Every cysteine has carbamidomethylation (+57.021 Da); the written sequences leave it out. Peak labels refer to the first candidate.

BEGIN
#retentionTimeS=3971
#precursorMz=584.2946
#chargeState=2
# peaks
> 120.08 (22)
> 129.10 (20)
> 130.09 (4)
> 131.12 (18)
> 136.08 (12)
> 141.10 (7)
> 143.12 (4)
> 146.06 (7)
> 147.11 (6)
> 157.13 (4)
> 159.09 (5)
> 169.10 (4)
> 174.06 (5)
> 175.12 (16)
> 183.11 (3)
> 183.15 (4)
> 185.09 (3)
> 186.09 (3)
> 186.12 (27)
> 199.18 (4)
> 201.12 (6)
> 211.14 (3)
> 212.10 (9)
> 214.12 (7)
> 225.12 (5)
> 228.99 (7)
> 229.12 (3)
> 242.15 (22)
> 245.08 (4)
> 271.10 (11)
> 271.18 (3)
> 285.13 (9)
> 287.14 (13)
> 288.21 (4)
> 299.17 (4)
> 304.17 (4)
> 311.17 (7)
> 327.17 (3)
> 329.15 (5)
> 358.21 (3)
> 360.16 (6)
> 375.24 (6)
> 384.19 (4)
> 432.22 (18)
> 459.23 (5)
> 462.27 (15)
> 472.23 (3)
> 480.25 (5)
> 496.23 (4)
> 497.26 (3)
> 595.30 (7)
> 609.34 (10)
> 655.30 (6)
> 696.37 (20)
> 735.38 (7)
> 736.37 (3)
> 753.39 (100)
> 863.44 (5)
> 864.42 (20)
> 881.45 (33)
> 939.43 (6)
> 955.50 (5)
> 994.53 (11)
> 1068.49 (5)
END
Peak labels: 175.12 is y1 +R, 288.21 is y2 +I, 375.24 is y3 +S, 462.27 is y4 +S, 609.34 is y5 +F, 696.37 is y6 +S, 753.39 is y7 +G, 881.45 is y8 +Q, 994.53 is y9 +L, 174.06 is b1 +[Acetyl]-M, 287.14 is b2 +L, 472.23 is b4 +QG, 271.18 is y2-NH3, 358.21 is y3-NH3, 735.38 is y7-H2O, 736.37 is y7-NH3, 863.44 is y8-H2O, 864.42 is y8-NH3, 432.22 is y8-H2O++, 146.06 is a1, 183.11 is internal-SI-H2O, 186.09 is internal-QG, 201.12 is internal-SI, 242.15 is internal-LQ, 299.17 is internal-LQG, 120.08 is Imm-F
Best hit: [Acetyl]-MLQGSFSSIR [secure]
Monoisotopic mass: 1166.5754 Da | Precursor mass error: -0.6 ppm | Backbone bonds with an ion: 9 of 9 | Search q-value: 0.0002 | Order not fixed by the main ion series: none

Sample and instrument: Sample details: organism: Metallosphaera javensis; material: whole cells; treatment: none (host monoculture). Protein digestion was performed with trypsin. Spectra were acquired by HCD fragmentation; the instrument was Orbitrap Exploris 480.